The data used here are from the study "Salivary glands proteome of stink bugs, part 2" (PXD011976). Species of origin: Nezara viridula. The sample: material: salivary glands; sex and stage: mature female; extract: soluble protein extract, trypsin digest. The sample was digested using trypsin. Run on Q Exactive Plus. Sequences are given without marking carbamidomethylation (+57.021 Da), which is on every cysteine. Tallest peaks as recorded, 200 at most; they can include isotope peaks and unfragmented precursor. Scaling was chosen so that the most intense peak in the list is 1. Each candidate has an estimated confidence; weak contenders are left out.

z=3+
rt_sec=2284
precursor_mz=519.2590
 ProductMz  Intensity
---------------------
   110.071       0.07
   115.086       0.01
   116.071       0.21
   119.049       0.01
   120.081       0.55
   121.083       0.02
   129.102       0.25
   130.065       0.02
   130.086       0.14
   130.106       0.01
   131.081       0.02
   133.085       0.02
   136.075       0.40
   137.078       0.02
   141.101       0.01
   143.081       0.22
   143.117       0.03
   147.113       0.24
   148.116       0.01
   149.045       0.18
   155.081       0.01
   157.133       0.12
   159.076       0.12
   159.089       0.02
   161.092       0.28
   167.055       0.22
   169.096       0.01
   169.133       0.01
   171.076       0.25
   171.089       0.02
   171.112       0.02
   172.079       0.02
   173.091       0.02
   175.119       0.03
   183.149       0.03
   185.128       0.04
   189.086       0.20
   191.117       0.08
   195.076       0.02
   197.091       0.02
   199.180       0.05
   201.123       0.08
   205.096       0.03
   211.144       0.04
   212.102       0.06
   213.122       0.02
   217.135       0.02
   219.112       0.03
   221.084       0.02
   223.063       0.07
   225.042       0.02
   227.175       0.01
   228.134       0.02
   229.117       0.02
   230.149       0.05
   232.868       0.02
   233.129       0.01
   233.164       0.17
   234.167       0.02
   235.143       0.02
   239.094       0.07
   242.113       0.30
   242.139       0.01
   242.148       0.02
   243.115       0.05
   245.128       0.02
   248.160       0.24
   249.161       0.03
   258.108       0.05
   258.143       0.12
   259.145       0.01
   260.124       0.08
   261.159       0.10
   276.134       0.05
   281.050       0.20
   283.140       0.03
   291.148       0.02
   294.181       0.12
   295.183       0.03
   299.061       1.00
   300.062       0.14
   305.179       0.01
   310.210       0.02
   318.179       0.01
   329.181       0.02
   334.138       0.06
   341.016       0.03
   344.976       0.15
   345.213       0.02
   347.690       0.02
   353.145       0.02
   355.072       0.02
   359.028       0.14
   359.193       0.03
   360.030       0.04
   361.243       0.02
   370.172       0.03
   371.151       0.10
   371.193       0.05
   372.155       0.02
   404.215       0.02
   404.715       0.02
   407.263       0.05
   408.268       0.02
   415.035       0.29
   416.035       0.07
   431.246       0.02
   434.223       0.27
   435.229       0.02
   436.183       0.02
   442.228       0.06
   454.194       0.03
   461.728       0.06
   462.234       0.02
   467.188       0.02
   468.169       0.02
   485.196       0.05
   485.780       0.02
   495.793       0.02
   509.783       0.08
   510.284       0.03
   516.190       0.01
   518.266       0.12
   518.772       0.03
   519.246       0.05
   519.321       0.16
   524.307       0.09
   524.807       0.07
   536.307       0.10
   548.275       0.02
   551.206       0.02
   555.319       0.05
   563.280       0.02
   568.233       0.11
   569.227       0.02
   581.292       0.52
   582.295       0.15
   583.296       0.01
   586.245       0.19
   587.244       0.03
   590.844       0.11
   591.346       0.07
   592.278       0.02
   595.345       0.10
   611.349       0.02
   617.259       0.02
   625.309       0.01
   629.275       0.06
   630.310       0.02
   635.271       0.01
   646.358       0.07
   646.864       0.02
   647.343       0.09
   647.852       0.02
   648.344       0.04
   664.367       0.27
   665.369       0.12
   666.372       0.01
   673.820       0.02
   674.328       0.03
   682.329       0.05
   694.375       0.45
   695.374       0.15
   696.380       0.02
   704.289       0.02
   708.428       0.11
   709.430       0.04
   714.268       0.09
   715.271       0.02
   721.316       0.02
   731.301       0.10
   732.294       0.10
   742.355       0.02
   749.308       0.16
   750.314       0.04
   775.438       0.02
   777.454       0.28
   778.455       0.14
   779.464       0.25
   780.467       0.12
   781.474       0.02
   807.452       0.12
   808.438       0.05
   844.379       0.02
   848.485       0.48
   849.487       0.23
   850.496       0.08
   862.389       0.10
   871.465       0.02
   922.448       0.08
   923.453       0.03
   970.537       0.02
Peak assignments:
| m/z | ion |
|---|---|
| 120.081 | immonium F |
| 581.292 | y5+ |
| 694.375 | y6+ |
| 136.075 | immonium Y |
| 434.223 | y4+ |
| 129.102 | y1-H2O+ |
| 248.160 | y2+ |
| 147.113 | y1+ |
| 116.071 | y2-NH3++ |
| 586.245 | b6+ |
| 749.308 | b7+ |
| 695.374 | y6+ M+1 |
| 582.295 | y5+ M+1 |
| 130.086 | y1-NH3+ |
| 807.452 | y7+ |
| 568.233 | b6-H2O+ |
| 731.301 | b7-H2O+ |
| 862.389 | b8+ |
| 212.102 | b2+ |
| 334.138 | int(FGE) |
| 230.149 | y2-H2O+ |
| 485.196 | b5+ |
| 750.314 | b7+ M+1 |
| 249.161 | y2+ M+1 |
| 587.244 | b6+ M+1 |
| 359.193 | y3-H2O+ |
| 283.140 | b3+ |
| 370.172 | b4+ |
| 435.229 | y4+ M+1 |
| 137.078 | immonium Y M+1 |
| 844.379 | b8-H2O+ |
| 291.148 | y5++ |
| 347.690 | y6++ |
| 121.083 | immonium F M+1 |
| 696.380 | y6+ M+2 |
| 467.188 | b5-H2O+ |
| 468.169 | b5-NH3+ |
| 195.076 | b2-NH3+ |
| 353.145 | b4-NH3+ |
| 721.316 | a7+ |
| 563.280 | y5-H2O+ |
| 148.116 | y1+ M+1 |
| 583.296 | y5+ M+2 |
| 318.179 | int(IFG) |
| 130.106 | y1-H2O+ M+1 |
Possible peptides: {"NPASDTYIIFGETK": "99%"}
Formula: C70H106N16O24
Monoisotopic mass: 1554.7566 Da
Matched intensity: 32%
Cleavages seen: 11 of 13
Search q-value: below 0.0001
Protein: NAC-A/B domain-containing protein (NEZAVI_LOCUS12435, A0A9P0HL54)
Order not shown by the fragments: N1-P2, G11-E12